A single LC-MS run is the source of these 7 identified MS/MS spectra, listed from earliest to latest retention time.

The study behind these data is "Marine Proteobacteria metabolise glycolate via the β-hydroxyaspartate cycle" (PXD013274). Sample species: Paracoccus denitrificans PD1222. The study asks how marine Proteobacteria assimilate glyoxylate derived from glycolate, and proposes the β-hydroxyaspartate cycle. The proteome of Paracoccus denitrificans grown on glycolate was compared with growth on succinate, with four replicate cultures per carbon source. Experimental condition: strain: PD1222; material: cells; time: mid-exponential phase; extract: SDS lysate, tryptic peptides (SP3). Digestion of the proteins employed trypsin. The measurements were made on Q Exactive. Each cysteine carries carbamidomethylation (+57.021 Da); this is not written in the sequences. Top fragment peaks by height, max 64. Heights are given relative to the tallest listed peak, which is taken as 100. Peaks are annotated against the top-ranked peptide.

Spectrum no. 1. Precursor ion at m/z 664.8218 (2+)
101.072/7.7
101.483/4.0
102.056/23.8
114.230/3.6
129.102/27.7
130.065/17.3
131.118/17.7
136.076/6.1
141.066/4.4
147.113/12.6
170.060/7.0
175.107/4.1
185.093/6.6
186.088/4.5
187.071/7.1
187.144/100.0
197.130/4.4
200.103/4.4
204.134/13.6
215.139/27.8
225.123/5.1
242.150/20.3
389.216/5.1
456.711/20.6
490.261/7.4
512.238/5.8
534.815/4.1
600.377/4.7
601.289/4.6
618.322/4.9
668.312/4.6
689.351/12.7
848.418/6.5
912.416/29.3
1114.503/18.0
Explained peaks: y1-H2O = 129.102; immonium Y = 136.076; y1 = 147.113; a2 = 187.144; b2-H2O = 197.130; b2 = 215.139; y8++ = 456.711; y4 = 512.238; y6 = 668.312; y8-CH4SO = 848.418; y8 = 912.416; y10 = 1114.503
Leading candidate: TITTPM[Oxidation]GVYSDK, 90%
Modifications: oxidation on M6
Protein: Lipoprotein, YaeC family (Pden_4308, A1BA28)
Residues: 104-115

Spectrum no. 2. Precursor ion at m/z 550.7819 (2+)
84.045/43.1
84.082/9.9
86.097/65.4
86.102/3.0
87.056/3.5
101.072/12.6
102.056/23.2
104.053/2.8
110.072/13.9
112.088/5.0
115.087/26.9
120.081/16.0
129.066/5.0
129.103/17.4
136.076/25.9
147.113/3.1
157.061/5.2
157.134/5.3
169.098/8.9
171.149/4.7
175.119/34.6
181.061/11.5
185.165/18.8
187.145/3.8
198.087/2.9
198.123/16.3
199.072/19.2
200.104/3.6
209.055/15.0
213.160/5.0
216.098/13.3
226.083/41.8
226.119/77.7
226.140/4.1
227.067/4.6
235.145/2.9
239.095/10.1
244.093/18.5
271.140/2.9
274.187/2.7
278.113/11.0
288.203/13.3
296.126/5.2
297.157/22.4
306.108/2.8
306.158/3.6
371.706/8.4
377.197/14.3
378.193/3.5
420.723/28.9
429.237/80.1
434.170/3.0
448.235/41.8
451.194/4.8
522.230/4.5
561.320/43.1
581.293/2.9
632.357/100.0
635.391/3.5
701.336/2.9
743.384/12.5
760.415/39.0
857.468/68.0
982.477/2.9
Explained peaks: immonium E-H2O = 84.045; immonium L/I = 86.097; immonium N = 87.056; immonium Q = 101.072; a1 = 102.056; immonium M = 104.053; immonium R-NH3 = 112.088; y1 = 175.119; PQ-CO internal = 198.123; QA internal = 200.104; a2 = 216.098; b2-H2O = 226.083; PQ internal = 226.119; b2-NH3 = 227.067; b2 = 244.093; PQA internal = 297.157; y2 = 306.158; y3 = 377.197; y8-NH3++ = 420.723; y8++ = 429.237; y4 = 448.235; b4-H2O = 451.194; b5-H2O = 522.230; y5 = 561.320; y6 = 632.357; y7-NH3 = 743.384; y7 = 760.415; y8 = 857.468
Leading candidate: ENPQALAAMR, 99%
Modifications: none
Protein: Cobaltochelatase CobN subunit (Pden_2532, A1B525)
Residues: 1022-1031

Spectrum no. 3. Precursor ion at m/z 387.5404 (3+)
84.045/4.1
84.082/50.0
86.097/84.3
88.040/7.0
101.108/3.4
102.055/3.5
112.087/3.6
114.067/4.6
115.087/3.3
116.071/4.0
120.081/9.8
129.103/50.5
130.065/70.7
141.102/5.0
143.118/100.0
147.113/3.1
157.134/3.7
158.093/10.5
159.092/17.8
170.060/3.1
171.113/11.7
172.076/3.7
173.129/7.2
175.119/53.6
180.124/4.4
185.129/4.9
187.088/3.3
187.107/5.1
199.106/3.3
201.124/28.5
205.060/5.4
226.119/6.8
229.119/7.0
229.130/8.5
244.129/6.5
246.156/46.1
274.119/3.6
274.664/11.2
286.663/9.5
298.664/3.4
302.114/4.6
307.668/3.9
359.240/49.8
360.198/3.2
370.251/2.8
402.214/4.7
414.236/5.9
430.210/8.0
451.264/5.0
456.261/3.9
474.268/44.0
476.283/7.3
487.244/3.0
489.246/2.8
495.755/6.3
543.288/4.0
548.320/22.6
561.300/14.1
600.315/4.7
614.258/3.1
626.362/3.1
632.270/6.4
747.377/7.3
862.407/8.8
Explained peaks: immonium K-NH3 = 84.082; immonium L/I = 86.097; immonium D = 88.040; immonium K = 101.108; immonium R-NH3 = 112.087; b3-H2O++ = 141.102; a2 = 143.118; LA-CO internal = 157.134; y1-NH3 = 158.093; immonium W = 159.092; b2 = 171.113; y1 = 175.119; y3++ = 180.124; LA internal = 185.129; b4-NH3++ = 199.106; DL-CO internal = 201.124; DL internal = 229.119; y2-NH3 = 229.130; KD internal = 244.129; y2 = 246.156; WS internal = 274.119; DW internal = 302.114; y3 = 359.240; b4 = 414.236; KDW internal = 430.210; y4-H2O = 456.261; y4 = 474.268; y8-NH3++ = 487.244; y8++ = 495.755; y5-H2O = 543.288; y5 = 561.300; b5 = 600.315; y6 = 747.377; y7 = 862.407
Leading candidate: GIKDWSDLAR, 99%
Modifications: none
Protein: Sulfate ABC transporter, periplasmic sulfate-binding protein (Pden_1798, A1B301)
Residues: 129-138

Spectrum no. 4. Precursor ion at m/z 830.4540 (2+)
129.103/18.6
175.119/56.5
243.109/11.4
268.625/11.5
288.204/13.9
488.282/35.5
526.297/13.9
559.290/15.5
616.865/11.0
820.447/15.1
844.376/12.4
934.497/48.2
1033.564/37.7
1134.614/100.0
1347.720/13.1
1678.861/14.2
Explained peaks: y1 = 175.119; QN internal = 243.109; y2 = 288.204; b5 = 526.297; y11-NH3++ = 559.290; y8 = 820.447; y9 = 934.497; y10 = 1033.564; y11 = 1134.614; y13 = 1347.720
Leading candidate: LAQNVTVNSSASSILR, 90%
Modifications: none
Protein: Extracellular solute-binding protein (Pden_4911, A1BBS7)
Residues: 190-205

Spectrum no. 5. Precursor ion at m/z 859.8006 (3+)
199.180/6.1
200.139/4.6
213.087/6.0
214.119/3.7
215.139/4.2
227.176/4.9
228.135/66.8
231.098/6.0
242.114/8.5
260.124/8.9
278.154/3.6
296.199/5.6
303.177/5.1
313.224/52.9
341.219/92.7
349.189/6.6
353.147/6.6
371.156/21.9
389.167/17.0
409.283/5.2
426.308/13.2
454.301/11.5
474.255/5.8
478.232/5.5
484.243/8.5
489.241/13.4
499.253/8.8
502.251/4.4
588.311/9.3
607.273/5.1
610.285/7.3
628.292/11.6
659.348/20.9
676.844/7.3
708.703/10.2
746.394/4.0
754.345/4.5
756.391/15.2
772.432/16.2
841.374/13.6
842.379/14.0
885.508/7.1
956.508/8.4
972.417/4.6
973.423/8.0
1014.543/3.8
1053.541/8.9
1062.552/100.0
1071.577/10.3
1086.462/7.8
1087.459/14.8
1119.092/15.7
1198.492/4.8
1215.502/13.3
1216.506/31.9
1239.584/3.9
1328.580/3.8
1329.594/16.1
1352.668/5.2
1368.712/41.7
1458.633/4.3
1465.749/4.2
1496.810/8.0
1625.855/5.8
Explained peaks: LI-CO internal = 199.180; a3 = 200.139; PD internal = 213.087; LI internal = 227.176; b3 = 228.135; y3 = 303.177; a4 = 313.224; b4 = 341.219; PDSA internal = 371.156; a5 = 426.308; b5 = 454.301; y5 = 489.241; PDSAK internal = 499.253; y6 = 588.311; PDSAKE internal = 628.292; y7 = 659.348; y8 = 772.432; y9 = 885.508; y19++ = 956.508; y21-H2O++ = 1053.541; y21++ = 1062.552; y11 = 1071.577; y22++ = 1119.092; y14 = 1368.712; y15 = 1496.810; y16 = 1625.855
Leading candidate: GGLIIPDSAKEKPAEGEIIAVGEGAR, 99%
Modifications: none
Protein: Co-chaperonin GroES (groES, A1BAV5)
Residues: 23-48
Probably co-isolated: TGTEIENMSFEEAMK/2 at m/z 858.88, with b3 = 260.124; y2 = 278.154; y3 = 349.189; b4 = 389.167; y4 = 478.232; b5 = 502.251; y5 = 607.273; y6 = 754.345; y7 = 841.374; y8 = 972.417; y9 = 1086.462; y10 = 1215.502; y11 = 1328.580

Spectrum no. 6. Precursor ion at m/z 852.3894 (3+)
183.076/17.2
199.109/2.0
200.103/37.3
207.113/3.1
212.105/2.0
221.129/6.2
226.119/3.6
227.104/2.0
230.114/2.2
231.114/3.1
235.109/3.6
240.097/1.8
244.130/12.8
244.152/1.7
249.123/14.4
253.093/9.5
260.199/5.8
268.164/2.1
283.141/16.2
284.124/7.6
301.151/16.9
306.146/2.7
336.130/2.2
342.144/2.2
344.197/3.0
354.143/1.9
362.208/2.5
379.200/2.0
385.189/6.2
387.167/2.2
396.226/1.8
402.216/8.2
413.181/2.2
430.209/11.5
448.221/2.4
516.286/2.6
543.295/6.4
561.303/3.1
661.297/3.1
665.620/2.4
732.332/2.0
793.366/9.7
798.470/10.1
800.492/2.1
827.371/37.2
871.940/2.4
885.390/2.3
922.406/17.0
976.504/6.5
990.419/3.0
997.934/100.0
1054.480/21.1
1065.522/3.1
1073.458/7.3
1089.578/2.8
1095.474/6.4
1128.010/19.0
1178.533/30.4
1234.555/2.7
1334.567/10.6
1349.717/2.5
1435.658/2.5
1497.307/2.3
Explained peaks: b2-NH3 = 183.076; PE-CO internal = 199.109; b2 = 200.103; QT-H2O internal = 212.105; TF-CO internal = 221.129; PE internal = 227.104; QT internal = 230.114; TF-H2O internal = 231.114; TF internal = 249.123; b3-H2O = 283.141; b3-NH3 = 284.124; b3 = 301.151; TFL-H2O internal = 344.197; TFL internal = 362.208; b4-H2O = 430.209; b4 = 448.221; b5-H2O = 543.295; b5 = 561.303; PEDYR internal = 661.297; y6 = 793.366; y13++ = 827.371; y7 = 922.406; y16++ = 997.934; y17++ = 1054.480; y18++ = 1128.010; y19++ = 1178.533; y11 = 1334.567
Leading candidate: AQTFLPEDYRPAEDEPFMNER, 90%
Modifications: none
Protein: RNA polymerase-binding transcription factor DksA (dksA, A1AZG5)
Residues: 3-23

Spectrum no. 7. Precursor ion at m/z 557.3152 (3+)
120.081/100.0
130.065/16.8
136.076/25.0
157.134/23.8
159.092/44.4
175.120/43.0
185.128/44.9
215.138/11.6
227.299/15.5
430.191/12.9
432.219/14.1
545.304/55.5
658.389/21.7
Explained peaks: a2 = 157.134; immonium W = 159.092; y1 = 175.120; b2 = 185.128; LT internal = 215.138; y3 = 432.219; y4 = 545.304; y5 = 658.389
Leading candidate: LAEAGILTGWIIEQR, 90%
Modifications: none
Protein: Formyl transferase N-terminal domain-containing protein (Pden_0090, A1AY63)
Residues: 20-34